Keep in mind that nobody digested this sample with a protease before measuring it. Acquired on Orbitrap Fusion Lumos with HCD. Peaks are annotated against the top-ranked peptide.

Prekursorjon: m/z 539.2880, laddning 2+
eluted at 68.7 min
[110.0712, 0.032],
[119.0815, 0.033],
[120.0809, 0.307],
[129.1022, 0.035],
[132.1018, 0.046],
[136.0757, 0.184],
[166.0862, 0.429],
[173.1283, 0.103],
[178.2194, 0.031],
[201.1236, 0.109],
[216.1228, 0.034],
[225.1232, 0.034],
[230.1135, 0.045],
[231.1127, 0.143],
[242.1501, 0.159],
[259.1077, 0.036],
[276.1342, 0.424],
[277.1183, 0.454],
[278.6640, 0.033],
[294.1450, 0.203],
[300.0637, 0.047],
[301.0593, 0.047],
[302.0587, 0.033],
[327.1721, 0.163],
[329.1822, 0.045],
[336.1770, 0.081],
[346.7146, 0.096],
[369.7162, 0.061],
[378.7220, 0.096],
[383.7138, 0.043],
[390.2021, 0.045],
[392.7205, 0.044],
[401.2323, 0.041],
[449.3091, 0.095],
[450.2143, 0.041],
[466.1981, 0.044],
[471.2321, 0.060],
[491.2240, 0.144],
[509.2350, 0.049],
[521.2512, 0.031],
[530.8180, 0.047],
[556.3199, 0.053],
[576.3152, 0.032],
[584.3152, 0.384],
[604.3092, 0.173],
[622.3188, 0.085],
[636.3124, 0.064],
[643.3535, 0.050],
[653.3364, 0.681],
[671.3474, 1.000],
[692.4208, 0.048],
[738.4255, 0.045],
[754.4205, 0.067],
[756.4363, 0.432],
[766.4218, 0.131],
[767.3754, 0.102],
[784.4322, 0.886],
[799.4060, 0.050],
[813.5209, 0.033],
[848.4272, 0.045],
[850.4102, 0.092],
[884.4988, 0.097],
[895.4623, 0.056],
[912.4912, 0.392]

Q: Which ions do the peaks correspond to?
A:
166.0862,y1
294.1450,y2
471.2321,b4
584.3152,b5
671.3474,b6
336.1770,b6(2+)
784.4322,b7
392.7205,b7(2+)
912.4912,b8
276.1342,y2-H2O
277.1183,y2-NH3
390.2021,y3-NH3
653.3364,b6-H2O
327.1721,b6-H2O(2+)
766.4218,b7-H2O
383.7138,b7-H2O(2+)
895.4623,b8-NH3
556.3199,a5
643.3535,a6
756.4363,a7
884.4988,a8
173.1283,internal-LS-CO
201.1236,internal-LS
242.1501,internal-LQ
329.1822,internal-SLQ
120.0809,immonium F

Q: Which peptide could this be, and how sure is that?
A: QRDALSLQF
Probability correct: 0.99

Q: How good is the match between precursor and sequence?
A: Calculation gives m/z 539.2880, hence an error of 0.0 ppm.

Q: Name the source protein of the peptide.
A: Transmembrane protein 131-like (TMEM131L, A2VDJ0), residues 324 to 332.